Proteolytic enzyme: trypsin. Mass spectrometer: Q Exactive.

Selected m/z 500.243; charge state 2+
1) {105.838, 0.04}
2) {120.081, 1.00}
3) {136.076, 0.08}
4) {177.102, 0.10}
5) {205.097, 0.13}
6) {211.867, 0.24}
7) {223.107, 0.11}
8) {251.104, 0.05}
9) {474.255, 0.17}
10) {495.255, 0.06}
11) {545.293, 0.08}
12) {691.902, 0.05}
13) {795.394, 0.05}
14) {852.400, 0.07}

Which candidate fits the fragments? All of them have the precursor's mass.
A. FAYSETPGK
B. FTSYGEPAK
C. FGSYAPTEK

Option C. Ion types: b and y; matched: 1 for A, 1 for B and 5 for C.

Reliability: 0.99
Ions assigned: {"120.08": "Imm-F", "136.08": "Imm-Y", "177.10": "a2", "205.10": "b2", "223.11": "internal-SY-CO", "251.10": "internal-SY", "474.26": "y4", "545.29": "y5", "795.39": "y7", "852.40": "y8"}